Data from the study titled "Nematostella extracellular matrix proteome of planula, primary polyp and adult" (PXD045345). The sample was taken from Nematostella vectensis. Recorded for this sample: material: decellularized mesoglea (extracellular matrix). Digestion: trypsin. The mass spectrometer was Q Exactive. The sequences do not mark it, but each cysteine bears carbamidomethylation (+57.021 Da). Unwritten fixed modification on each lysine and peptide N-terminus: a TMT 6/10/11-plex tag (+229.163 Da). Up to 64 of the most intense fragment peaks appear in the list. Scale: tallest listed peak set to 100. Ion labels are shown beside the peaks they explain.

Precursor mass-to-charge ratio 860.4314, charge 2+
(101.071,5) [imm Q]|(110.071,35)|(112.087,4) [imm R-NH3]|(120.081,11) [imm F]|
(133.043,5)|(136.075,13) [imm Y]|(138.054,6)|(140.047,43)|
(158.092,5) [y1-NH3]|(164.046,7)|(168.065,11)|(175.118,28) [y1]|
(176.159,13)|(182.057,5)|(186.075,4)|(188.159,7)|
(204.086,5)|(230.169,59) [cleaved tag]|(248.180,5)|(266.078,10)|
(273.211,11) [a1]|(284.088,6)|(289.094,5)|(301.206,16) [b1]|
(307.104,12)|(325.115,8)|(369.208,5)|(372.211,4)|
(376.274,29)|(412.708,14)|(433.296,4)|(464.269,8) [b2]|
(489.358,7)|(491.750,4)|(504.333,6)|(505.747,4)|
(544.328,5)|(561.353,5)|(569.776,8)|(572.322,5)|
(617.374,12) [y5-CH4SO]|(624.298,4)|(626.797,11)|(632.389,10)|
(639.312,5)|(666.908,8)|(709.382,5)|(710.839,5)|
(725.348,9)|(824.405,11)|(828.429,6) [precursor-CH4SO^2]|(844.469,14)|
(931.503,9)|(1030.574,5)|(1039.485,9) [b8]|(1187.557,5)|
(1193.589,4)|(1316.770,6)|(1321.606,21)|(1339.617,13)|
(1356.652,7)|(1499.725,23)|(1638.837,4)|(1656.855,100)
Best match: AYTSQSGDFLM(ox)VR, 0.90
Mods: oxidation on M11
Theoretical neutral mass: 1718.8501 Da
Precursor error: -1.1 ppm
Source protein: Complement component C3 (NvC3-1, B9X080)
Species: Nematostella vectensis
Residues the ladder does not order: T3-D8, F9-V12